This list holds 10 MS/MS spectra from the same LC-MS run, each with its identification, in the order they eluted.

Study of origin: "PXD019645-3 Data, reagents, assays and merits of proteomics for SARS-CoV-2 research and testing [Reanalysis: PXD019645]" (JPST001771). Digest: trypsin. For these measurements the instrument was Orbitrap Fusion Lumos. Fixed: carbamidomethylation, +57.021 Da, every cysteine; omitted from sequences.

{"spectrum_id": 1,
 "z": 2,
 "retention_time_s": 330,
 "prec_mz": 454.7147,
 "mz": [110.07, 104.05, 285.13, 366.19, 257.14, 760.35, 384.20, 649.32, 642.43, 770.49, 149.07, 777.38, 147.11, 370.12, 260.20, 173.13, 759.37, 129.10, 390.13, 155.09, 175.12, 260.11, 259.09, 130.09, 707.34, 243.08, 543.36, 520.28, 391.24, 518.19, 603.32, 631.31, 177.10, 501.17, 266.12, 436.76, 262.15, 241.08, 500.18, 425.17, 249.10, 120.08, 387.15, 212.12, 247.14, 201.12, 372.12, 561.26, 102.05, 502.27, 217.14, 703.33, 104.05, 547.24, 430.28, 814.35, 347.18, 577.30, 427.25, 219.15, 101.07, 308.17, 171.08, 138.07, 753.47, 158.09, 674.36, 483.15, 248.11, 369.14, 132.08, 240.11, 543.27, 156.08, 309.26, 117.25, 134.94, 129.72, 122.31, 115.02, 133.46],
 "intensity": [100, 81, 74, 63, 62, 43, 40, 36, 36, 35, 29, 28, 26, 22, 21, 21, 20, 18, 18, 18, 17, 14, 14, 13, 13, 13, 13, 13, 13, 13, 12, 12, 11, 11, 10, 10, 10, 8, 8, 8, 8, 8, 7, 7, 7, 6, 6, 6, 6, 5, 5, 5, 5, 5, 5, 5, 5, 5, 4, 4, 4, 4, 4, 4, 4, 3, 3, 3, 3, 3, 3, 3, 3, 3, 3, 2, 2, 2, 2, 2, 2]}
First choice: MQEEMIK - 99%
Theoretical neutral mass: 907.4143 Da
Explained intensity: 36%
Bond coverage: 6 of 6
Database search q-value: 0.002
Identified fragments: 101.07 = Imm-Q; 102.05 = Imm-E; 104.05 = Imm-M; 129.10 = y1-H2O; 130.09 = y1-NH3; 147.11 = y1; 243.08 = b2-NH3; 260.11 = b2; 260.20 = y2; 369.14 = int. QEE-H2O; 372.12 = b3-NH3; 387.15 = int. QEE; 390.13 = int. EEM; 391.24 = y3; 500.18 = b4-H2O; 501.17 = b4-NH3; 502.27 = y4-H2O; 518.19 = b4; 520.28 = y4; 631.31 = y5-H2O; 649.32 = y5; 759.37 = y6-H2O; 760.35 = y6-NH3; 777.38 = y6

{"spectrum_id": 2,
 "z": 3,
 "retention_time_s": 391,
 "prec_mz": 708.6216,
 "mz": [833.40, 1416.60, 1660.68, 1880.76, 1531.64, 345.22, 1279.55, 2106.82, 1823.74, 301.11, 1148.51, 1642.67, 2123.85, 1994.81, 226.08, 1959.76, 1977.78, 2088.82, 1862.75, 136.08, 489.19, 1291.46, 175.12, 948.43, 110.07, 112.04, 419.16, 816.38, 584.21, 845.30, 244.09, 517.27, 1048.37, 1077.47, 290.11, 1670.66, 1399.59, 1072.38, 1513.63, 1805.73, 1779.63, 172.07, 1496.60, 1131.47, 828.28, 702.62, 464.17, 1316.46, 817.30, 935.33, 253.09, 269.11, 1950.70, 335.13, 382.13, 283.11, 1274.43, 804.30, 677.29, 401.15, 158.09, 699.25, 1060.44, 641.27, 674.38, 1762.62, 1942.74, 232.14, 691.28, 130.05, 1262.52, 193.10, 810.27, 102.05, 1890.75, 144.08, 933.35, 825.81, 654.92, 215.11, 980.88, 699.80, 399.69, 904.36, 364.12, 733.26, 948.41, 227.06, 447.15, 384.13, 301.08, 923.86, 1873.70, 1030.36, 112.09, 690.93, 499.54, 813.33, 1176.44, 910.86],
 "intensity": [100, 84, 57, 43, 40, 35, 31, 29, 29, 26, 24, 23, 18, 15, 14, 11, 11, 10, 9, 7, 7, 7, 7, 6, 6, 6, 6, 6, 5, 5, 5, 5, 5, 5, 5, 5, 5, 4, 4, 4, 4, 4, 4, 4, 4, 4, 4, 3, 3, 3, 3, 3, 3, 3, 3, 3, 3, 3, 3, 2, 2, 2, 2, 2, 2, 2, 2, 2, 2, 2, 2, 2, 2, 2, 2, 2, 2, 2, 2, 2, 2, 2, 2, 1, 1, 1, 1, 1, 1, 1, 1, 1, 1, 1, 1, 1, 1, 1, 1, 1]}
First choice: [+42.0106]-SNGYEDHMAEDCRGDIGR - 99%
Theoretical neutral mass: 2122.8433 Da
Explained intensity: 83%
Bond coverage: 15 of 17
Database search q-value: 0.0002
Identified fragments: 102.05 = a1; 110.07 = Imm-H; 112.09 = Imm-R-NH3; 130.05 = b1; 136.08 = Imm-Y; 144.08 = int. NG-CO; 158.09 = y1-NH3; 172.07 = int. NG; 175.12 = y1; 215.11 = y2-NH3; 226.08 = b2-H2O; 227.06 = b2-NH3; 232.14 = y2; 244.09 = b2; 253.09 = int. DH; 269.11 = int. HM; 283.11 = b3-H2O; 301.11 = b3; 335.13 = int. NGY; 345.22 = y3; 364.12 = int. EDH-H2O; 382.13 = int. EDH; 384.13 = int. DHM; 447.15 = b4-NH3; 464.17 = b4; 489.19 = int. DCRG; 517.27 = y5; 699.80 = y12-H2O++; 702.62 = precursor-H2O+++; 804.30 = b13++; 816.38 = y7-NH3; 828.28 = b7-NH3; 833.40 = y7; 845.30 = b7; 948.43 = y8; 1030.36 = b9-NH3; 1060.44 = y9-NH3; 1077.47 = y9; 1131.47 = y10-NH3; 1148.51 = y10; 1262.52 = y11-NH3; 1274.43 = b11-NH3; 1279.55 = y11; 1291.46 = b11; 1399.59 = y12-NH3; 1416.60 = y12; 1513.63 = y13-H2O; 1531.64 = y13; 1642.67 = y14-H2O; 1660.68 = y14; 1779.63 = b15; 1805.73 = y15-H2O; 1823.74 = y15; 1862.75 = y16-H2O; 1880.76 = y16; 1977.78 = y17-NH3; 1994.81 = y17; 2123.85 = precursor

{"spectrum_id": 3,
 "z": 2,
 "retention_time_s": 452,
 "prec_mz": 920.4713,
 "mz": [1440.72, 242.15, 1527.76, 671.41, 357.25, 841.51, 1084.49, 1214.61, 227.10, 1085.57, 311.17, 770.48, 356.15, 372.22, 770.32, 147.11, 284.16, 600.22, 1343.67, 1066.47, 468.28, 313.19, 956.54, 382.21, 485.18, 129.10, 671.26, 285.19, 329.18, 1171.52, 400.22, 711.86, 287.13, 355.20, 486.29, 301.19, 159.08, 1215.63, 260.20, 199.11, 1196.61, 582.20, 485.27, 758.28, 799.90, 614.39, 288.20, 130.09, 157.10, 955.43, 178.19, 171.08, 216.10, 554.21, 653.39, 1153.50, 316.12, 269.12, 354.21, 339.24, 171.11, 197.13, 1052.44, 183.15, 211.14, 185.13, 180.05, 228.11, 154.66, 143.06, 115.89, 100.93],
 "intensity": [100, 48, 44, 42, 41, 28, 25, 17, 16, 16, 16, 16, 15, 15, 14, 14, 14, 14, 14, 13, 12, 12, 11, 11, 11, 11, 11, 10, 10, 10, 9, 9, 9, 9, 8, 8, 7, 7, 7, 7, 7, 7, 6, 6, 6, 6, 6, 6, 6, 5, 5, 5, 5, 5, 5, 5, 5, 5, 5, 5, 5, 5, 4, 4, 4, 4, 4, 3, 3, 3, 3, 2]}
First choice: AGLASPEEEDAVGKEPLK - 99%
Theoretical neutral mass: 1838.9262 Da
Explained intensity: 76%
Bond coverage: 15 of 17
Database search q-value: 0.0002
Identified fragments: 129.10 = y1-H2O; 130.09 = y1-NH3; 147.11 = y1; 157.10 = int. VG; 159.08 = int. AS; 171.11 = int. GL; 183.15 = int. PL-CO; 185.13 = int. LA; 199.11 = int. PE-CO; 211.14 = int. PL; 227.10 = int. PE; 242.15 = b3; 260.20 = y2; 285.19 = a4; 313.19 = b4; 329.18 = int. GLAS; 339.24 = y3-H2O; 355.20 = int. KEP; 356.15 = int. PEE; 357.25 = y3; 372.22 = a5; 382.21 = b5-H2O; 400.22 = b5; 468.28 = y4-H2O; 485.18 = int. PEEE; 486.29 = y4; 600.22 = int. PEEED; 614.39 = y5; 653.39 = y6-H2O; 671.26 = int. PEEEDA; 671.41 = y6; 711.86 = y13-H2O++; 770.48 = y7; 799.90 = y15++; 841.51 = y8; 956.54 = y9; 1052.44 = b11-H2O; 1085.57 = y10; 1196.61 = y11-H2O; 1214.61 = y11; 1343.67 = y12; 1440.72 = y13; 1527.76 = y14

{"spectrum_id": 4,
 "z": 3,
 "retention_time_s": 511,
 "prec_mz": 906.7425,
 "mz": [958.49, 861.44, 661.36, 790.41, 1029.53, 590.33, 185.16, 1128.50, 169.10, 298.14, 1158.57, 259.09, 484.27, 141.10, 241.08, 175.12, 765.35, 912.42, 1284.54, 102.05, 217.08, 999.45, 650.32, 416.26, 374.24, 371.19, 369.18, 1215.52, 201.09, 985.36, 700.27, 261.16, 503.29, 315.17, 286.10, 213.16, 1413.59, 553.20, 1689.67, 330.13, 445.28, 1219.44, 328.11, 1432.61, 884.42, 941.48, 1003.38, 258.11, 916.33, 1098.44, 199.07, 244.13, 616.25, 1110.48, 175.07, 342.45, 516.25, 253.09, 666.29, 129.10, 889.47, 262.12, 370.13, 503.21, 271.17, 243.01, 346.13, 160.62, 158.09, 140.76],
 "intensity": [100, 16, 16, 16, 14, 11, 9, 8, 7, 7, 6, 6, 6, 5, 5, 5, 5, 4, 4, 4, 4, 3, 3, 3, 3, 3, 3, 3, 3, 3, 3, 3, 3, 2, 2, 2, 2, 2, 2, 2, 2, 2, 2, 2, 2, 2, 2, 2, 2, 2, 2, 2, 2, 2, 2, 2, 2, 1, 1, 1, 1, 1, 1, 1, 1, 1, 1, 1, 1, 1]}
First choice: VIGQDHDFSESSEEEAPAEASSGALR - 99%
Theoretical neutral mass: 2717.2053 Da
Explained intensity: 83%
Bond coverage: 17 of 25
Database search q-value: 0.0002
Identified fragments: 102.05 = Imm-E; 141.10 = int. AP-CO; 158.09 = y1-NH3; 169.10 = int. AP; 175.07 = int. SS; 175.12 = y1; 185.16 = a2; 199.07 = int. SE-H2O; 201.09 = int. EA; 213.16 = b2; 217.08 = int. SE; 241.08 = int. EE-H2O; 253.09 = int. DH; 259.09 = int. EE; 271.17 = y2-NH3; 298.14 = int. EAP; 328.11 = int. SEE-H2O; 330.13 = int. EEA; 346.13 = int. SEE; 369.18 = int. EAPA; 416.26 = y4; 503.29 = y5; 590.33 = y6; 650.32 = b6; 661.36 = y7; 765.35 = b7; 790.41 = y8; 861.44 = y9; 912.42 = b8; 958.49 = y10; 999.45 = b9; 1029.53 = y11; 1110.48 = b10-H2O; 1128.50 = b10; 1158.57 = y12; 1215.52 = b11; 1284.54 = b12-H2O; 1413.59 = b13-H2O; 1689.67 = b15

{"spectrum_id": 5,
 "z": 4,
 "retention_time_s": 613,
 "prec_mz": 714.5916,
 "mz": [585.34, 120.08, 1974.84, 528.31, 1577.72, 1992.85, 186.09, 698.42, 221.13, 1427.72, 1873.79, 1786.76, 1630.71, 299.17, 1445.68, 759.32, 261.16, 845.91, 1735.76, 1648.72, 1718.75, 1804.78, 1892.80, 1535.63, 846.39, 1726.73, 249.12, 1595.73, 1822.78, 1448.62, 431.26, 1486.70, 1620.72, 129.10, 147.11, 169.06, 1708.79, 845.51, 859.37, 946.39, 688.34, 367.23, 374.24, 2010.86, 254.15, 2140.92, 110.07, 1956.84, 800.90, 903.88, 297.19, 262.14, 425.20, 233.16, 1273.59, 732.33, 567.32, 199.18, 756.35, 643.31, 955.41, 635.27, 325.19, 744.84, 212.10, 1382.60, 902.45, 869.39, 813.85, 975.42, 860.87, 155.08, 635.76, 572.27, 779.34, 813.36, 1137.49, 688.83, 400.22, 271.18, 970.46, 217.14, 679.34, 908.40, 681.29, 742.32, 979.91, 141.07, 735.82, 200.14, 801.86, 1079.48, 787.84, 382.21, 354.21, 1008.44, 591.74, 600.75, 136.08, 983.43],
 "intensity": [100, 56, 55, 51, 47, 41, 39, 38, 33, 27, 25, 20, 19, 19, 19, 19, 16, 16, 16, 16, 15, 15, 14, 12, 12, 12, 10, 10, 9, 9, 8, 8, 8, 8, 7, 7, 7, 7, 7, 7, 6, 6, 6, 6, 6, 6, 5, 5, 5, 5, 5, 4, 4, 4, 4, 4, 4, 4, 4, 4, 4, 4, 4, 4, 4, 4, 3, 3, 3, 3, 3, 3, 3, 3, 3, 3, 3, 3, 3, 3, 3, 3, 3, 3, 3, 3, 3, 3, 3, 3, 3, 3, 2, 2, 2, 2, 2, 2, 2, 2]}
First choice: TFSEGTHFTESHSSLSSSTFLGPGLGGK - 99%
Theoretical neutral mass: 2854.3410 Da
Explained intensity: 51%
Bond coverage: 18 of 27
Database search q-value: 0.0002
Identified fragments: 110.07 = Imm-H; 120.08 = Imm-F; 129.10 = y1-H2O; 147.11 = y1; 155.08 = int. GP; 212.10 = int. GPG; 221.13 = a2; 249.12 = b2; 261.16 = y3; 325.19 = int. LGPG; 374.24 = y4; 382.21 = int. PGLGG; 431.26 = y5; 528.31 = y6; 585.34 = y7; 681.29 = b12++; 698.42 = y8; 742.32 = b7-H2O; 759.32 = b14-H2O++; 859.37 = b16-H2O++; 955.41 = b18++; 1008.44 = b9; 1079.48 = b20++; 1137.49 = b10; 1448.62 = b13; 1535.63 = b14; 1620.72 = a15; 1630.71 = b15-H2O; 1648.72 = b15; 1735.76 = b16; 1804.78 = b17-H2O; 1822.78 = b17; 1992.85 = b19-H2O; 2010.86 = b19

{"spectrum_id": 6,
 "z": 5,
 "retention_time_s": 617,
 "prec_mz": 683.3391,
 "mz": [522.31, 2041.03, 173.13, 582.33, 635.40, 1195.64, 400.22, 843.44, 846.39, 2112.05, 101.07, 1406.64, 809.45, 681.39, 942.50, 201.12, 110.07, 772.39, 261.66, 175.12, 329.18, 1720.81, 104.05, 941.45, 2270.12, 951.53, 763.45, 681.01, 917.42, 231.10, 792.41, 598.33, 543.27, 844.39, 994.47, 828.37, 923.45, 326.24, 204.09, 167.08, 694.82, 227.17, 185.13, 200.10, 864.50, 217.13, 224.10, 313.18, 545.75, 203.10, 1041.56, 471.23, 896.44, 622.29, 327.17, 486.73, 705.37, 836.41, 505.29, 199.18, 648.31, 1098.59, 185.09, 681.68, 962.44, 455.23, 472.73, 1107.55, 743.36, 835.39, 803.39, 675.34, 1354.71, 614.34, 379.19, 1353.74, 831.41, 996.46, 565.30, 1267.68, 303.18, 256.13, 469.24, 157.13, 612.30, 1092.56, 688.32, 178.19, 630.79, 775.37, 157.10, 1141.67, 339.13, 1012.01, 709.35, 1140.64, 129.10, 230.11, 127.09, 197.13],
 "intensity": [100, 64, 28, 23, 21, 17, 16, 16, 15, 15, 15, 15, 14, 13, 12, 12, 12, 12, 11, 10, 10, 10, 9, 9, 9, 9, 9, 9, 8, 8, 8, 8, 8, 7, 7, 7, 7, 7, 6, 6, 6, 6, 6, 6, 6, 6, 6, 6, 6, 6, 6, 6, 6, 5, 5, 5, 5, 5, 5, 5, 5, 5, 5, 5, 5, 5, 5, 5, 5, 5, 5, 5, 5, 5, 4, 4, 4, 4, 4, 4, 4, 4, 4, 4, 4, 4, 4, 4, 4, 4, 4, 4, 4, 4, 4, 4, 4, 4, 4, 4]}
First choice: SLQALTEMDGPSAAPSQTHHSAPFSTQIPLHR - 99%
Theoretical neutral mass: 3411.6630 Da
Explained intensity: 54%
Bond coverage: 16 of 31
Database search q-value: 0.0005
Identified fragments: 101.07 = Imm-Q; 104.05 = Imm-M; 110.07 = Imm-H; 157.10 = int. PS-CO; 157.13 = int. AL-CO; 167.08 = int. PS-H2O; 173.13 = a2; 175.12 = y1; 185.09 = int. PS; 185.13 = int. AL; 200.10 = int. QA; 201.12 = b2; 203.10 = int. TE-CO; 230.11 = int. QT; 231.10 = int. TE; 256.13 = int. PSA; 261.66 = y4++; 313.18 = int. LQA; 327.17 = int. PSAA; 329.18 = b3; 400.22 = b4; 505.29 = y4-NH3; 522.31 = y4; 598.33 = y10++; 614.34 = b6; 635.40 = y5; 681.01 = y18+++; 688.32 = int. PSQTHH; 763.45 = y6; 864.50 = y7; 951.53 = y8; 1012.01 = y18-H2O++; 1098.59 = y9; 1195.64 = y10; 1353.74 = y12; 2041.03 = y18; 2112.05 = y19; 2270.12 = y21

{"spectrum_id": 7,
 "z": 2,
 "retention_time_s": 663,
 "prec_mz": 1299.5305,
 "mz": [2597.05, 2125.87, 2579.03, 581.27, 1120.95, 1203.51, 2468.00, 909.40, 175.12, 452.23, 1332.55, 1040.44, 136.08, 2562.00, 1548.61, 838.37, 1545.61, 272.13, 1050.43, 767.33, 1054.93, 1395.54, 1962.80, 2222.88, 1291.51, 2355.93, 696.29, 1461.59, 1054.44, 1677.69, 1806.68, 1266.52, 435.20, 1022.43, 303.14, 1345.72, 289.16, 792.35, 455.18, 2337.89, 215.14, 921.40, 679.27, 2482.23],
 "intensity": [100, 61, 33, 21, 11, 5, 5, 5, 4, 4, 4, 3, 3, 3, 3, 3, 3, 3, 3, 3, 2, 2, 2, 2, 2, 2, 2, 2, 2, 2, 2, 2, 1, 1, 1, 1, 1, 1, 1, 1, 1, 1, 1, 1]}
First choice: ELDDYREESEEYMAAADEYNR - 99%
Theoretical neutral mass: 2597.0500 Da
Explained intensity: 53%
Bond coverage: 19 of 20
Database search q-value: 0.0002
Identified fragments: 136.08 = Imm-Y; 175.12 = y1; 215.14 = a2; 272.13 = y2-NH3; 289.16 = y2; 435.20 = y3-NH3; 452.23 = y3; 455.18 = b4-H2O; 581.27 = y4; 679.27 = y5-NH3; 696.29 = y5; 767.33 = y6; 792.35 = b6; 838.37 = y7; 909.40 = y8; 921.40 = b7; 1022.43 = y9-H2O; 1040.44 = y9; 1050.43 = b8; 1054.44 = y17-H2O++; 1054.93 = y17-NH3++; 1120.95 = y18++; 1203.51 = y10; 1266.52 = b10; 1332.55 = y11; 1395.54 = b11; 1461.59 = y12; 1548.61 = y13; 1677.69 = y14; 1806.68 = y15; 1962.80 = y16; 2125.87 = y17; 2222.88 = y18-H2O; 2337.89 = y19-H2O; 2355.93 = y19

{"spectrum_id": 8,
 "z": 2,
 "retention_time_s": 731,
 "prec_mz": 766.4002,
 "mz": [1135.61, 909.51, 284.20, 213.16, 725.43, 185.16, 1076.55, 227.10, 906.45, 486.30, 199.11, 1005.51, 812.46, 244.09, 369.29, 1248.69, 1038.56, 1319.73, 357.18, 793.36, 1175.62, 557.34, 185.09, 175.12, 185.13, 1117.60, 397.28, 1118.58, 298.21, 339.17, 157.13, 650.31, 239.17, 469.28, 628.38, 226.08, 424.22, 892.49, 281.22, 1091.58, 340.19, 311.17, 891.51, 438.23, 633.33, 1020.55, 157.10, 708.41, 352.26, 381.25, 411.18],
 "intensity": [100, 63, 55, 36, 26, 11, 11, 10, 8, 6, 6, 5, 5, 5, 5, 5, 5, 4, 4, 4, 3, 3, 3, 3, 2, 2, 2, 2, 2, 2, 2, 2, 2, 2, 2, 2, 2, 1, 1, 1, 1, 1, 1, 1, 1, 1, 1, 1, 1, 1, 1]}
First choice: ENLVAVLCSNGSIR - 90%
Theoretical neutral mass: 1530.7824 Da
Explained intensity: 11%
Bond coverage: 8 of 13
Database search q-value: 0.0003
Identified fragments: 175.12 = y1; 226.08 = b2-H2O; 244.09 = b2; 339.17 = b3-H2O; 357.18 = b3; 438.23 = b4-H2O; 633.33 = y6; 793.36 = y7; 906.45 = y8; 1005.51 = y9; 1076.55 = y10; 1175.62 = y11

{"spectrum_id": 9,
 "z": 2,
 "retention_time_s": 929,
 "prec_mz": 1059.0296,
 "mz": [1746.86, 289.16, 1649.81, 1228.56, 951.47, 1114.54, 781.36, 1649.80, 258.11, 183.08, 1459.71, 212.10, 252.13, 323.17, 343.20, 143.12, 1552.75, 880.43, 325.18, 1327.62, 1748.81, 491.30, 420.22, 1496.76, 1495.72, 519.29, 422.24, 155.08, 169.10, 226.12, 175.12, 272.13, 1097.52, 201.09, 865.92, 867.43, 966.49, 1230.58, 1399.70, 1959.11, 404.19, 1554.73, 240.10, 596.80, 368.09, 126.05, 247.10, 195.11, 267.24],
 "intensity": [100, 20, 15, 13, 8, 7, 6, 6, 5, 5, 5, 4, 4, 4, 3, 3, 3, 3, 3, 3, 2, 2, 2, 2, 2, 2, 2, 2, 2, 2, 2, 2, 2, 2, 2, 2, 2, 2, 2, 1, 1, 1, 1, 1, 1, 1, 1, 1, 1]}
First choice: EAGIPPGPAVNYAVMFVDNR - 99%
Theoretical neutral mass: 2116.0412 Da
Explained intensity: 81%
Bond coverage: 14 of 19
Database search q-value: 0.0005
Identified fragments: 155.08 = int. PG; 169.10 = int. PA; 175.12 = y1; 183.08 = b2-H2O; 195.11 = int. PP; 201.09 = b2; 226.12 = int. GPA; 240.10 = b3-H2O; 252.13 = int. PPG; 258.11 = b3; 272.13 = y2-NH3; 289.16 = y2; 323.17 = int. PGPA; 325.18 = int. GPAV; 404.19 = y3; 420.22 = int. PPGPA; 422.24 = int. PGPAV; 519.29 = int. PPGPAV; 781.36 = y6; 880.43 = y7; 951.47 = y8; 1114.54 = y9; 1228.56 = y10; 1495.72 = y13; 1552.75 = y14; 1649.81 = y15; 1746.86 = y16

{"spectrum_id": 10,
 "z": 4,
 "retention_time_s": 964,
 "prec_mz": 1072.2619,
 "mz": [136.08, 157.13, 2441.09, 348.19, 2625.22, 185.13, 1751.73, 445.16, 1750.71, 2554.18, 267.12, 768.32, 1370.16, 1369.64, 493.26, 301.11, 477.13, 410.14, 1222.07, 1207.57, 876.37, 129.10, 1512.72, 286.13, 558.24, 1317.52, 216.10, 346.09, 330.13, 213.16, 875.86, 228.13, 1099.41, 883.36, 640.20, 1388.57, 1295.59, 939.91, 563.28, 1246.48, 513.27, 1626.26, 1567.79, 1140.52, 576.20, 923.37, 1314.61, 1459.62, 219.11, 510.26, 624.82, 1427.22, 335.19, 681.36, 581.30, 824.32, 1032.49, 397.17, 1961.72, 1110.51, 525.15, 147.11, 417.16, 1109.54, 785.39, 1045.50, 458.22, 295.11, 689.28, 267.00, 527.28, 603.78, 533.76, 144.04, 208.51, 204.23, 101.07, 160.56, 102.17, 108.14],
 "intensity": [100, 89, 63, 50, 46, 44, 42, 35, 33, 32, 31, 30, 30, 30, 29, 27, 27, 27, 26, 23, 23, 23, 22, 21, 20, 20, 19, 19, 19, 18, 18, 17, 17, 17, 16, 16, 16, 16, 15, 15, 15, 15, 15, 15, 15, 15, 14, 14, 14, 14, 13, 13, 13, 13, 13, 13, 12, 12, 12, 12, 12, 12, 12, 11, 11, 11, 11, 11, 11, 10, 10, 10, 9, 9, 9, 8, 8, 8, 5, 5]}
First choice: AIYMDDDVIVQGDILALYNTALKPGHAAAFSEDCDSASTK - 99%
Theoretical neutral mass: 4285.0195 Da
Explained intensity: 62%
Bond coverage: 20 of 39
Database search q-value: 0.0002
Identified fragments: 101.07 = Imm-Q; 129.10 = y1-H2O; 136.08 = Imm-Y; 147.11 = y1; 157.13 = a2; 185.13 = b2; 213.16 = int. VI; 216.10 = int. NT; 219.11 = int. AF; 228.13 = int. VQ; 267.12 = int. YM-CO; 295.11 = int. YM; 301.11 = int. QGD; 330.13 = int. DDV; 335.19 = y3; 346.09 = int. DDD; 348.19 = b3; 410.14 = int. YMD; 445.16 = int. DDDV; 477.13 = int. MDDD; 493.26 = y5; 768.32 = y7; 824.32 = b7; 875.86 = y17++; 883.36 = y8; 923.37 = b8; 939.91 = y18++; 1099.41 = y10; 1246.48 = y11; 1317.52 = y12; 1369.64 = y26++; 1388.57 = y13; 1459.62 = y14; 1750.71 = y17; 2441.09 = y23; 2554.18 = y24; 2625.22 = y25